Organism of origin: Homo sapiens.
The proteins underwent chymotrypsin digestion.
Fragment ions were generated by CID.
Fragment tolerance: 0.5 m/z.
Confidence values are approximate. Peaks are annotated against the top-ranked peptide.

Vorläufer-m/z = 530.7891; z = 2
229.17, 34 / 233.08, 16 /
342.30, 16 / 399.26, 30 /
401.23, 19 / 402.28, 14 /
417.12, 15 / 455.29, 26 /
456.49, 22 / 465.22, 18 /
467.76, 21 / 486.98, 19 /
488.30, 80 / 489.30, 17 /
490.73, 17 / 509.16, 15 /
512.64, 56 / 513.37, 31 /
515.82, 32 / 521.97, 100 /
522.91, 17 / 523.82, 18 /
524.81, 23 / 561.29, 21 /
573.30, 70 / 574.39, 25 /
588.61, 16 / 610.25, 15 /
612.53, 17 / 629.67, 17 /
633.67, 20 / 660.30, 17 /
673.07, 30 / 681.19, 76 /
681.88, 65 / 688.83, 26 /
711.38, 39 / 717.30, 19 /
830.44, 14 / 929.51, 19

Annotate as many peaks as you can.
233.08: y2 +TL, 401.23: y4 +PA, 488.30: y5 +S, 717.30: y7 +TQ, 573.30: b5, 660.30: b6 +S, 929.51: b9 +PAT, 830.44: y8-H2O, 521.97: p-H2O 2+, 489.30: y5 isotope, 574.39: b5 isotope

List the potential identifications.
1) IVMTQSPATL (99%)

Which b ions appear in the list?
b5, b6 and b9.

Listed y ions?
y2, y4, y5 and y7.

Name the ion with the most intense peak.
At m/z 521.97: p-H2O 2+, corresponding to the whole peptide after loss of water.